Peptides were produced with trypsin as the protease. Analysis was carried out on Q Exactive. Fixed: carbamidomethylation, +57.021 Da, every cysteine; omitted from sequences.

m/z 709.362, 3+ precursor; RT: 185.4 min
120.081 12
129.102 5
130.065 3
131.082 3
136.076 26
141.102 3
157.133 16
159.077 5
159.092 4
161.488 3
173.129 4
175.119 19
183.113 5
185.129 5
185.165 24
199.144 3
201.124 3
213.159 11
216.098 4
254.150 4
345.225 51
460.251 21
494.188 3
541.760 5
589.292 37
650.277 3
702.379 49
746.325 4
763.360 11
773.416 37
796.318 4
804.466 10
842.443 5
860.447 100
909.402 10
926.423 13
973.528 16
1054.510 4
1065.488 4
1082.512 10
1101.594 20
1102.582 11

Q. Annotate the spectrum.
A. [(175.12, "y1+ +R"), (345.23, "y3+ +GI"), (460.25, "y4+ +D"), (589.29, "y5+ +E"), (702.38, "y6+ +I"), (773.42, "y7+ +A"), (860.45, "y8+ +S"), (973.53, "y9+ +I"), (1101.59, "y11+ +GA"), (213.16, "b2+ +LV"), (763.36, "b7+"), (926.42, "b8+ +Y"), (1082.51, "b10+ +VG"), (842.44, "y8-H2O+"), (909.40, "b8-NH3+"), (1065.49, "b10-NH3+"), (185.17, "a2+"), (131.08, "int. SA-CO"), (157.13, "int. AI-CO"), (159.08, "int. SA"), (173.13, "int. IS-CO"), (183.11, "int. IS-H2O"), (185.13, "int. AI"), (201.12, "int. IS"), (216.10, "int. NT"), (494.19, "int. YNTD"), (136.08, "immonium Y")]

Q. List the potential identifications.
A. LVGYNTDYVGAISAIEDGIR - very strong

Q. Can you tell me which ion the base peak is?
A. m/z 860.447 corresponds to y8+, i.e. the last 8 residues (SAIEDGIR), charge 1+.

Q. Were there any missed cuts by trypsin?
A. Missed cleavages: none.